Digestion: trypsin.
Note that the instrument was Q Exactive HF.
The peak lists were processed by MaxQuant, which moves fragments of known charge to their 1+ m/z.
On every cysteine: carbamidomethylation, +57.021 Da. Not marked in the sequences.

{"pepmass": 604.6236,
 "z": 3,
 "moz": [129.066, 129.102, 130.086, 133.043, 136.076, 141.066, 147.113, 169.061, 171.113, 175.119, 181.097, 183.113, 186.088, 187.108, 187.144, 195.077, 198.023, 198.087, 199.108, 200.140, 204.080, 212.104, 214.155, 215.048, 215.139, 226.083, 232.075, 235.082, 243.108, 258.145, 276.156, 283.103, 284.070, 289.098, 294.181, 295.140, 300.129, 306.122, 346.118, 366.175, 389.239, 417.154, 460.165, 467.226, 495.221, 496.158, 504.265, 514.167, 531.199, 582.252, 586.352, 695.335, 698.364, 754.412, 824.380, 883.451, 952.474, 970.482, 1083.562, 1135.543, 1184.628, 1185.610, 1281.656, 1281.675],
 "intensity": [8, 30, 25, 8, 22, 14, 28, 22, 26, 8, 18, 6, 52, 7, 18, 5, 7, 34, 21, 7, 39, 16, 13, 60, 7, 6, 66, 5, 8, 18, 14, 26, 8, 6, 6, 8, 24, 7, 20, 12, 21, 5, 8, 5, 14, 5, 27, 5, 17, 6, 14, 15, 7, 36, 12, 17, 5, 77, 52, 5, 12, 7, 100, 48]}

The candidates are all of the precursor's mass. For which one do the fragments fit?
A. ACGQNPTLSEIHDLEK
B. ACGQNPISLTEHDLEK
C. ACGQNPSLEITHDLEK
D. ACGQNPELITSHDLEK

A fits best.

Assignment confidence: 99%
Marked peaks: y1-18 129.102, y1-17 130.086, Imm-C(cam) 133.043, y1 147.113, int(PT-28) 171.113, int(PT-18) 181.097, int(GQ) 186.088, int(TL-28) 187.144, int(PT) 199.108, a2 204.080, int(NP) 212.104, int(TL) 215.139, b2 232.075, int(QN) 243.108, y2-18 258.145, y2 276.156, b3 289.098, int(GQN) 300.129, int(CGQ) 346.118, int(IHD) 366.175, y3 389.239, b4 417.154, int(CGQN) 460.165, int(SEIH) 467.226, int(EIHD) 495.221, y4 504.265, b5-17 514.167, b5 531.199, y12^2+ 698.364, y6 754.412, b8-18 824.380, y7 883.451, y8-18 952.474, y8 970.482, y9 1083.562, y10 1184.628, y11 1281.675